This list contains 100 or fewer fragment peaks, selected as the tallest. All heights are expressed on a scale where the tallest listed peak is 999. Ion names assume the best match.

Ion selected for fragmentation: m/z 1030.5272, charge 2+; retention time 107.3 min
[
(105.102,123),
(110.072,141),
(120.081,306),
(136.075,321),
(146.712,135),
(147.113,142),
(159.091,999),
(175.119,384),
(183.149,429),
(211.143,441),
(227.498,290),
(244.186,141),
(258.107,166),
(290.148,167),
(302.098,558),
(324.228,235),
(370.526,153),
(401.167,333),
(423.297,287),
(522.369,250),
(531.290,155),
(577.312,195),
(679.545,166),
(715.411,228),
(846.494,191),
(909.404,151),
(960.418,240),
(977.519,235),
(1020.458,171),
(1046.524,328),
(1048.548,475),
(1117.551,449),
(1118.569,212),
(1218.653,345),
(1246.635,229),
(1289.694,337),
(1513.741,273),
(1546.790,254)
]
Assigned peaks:
175.119,y1
258.107,internal GEA
302.098,b3
401.167,b4
577.312,y5
846.494,y8
977.519,y9
1048.548,y10
1218.653,y12
1289.694,y13
1546.790,y16
Likeliest peptide: DDAVIGEAAGLAMGLVMIGTR
Reliability: confident, 99%
Not ruled out: nothing close
PTMs: none
Formula: C87H150N24O29S2
Calculated monoisotopic mass: 2059.0442 Da
Source protein: 26S proteasome non-ATPase regulatory subunit 1 (A0A3Q8QG07)
Location: 536-556
Neutral mass: 2059.040 Da
Residues whose order the peaks leave open: D1-A3, G6-A8, G10-L11, G14-V16, M17-T20

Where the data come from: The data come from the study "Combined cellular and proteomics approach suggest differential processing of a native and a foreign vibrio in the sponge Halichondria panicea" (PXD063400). The sample is from Halichondria panicea. Sponge cells dissociated in Ca/Mg-free seawater with EDTA, lysed in urea/Triton buffer, SP3 clean-up, reduction/alkylation, trypsin/Lys-C digestion, C18 tip desalting; label-free LC-MS/MS on Q Exactive Plus, data-dependent acquisition. The sample: material: dissociated sponge cells. Digestion was done with trypsin. Acquisition details: instrument Q Exactive Plus, fragmentation HCD.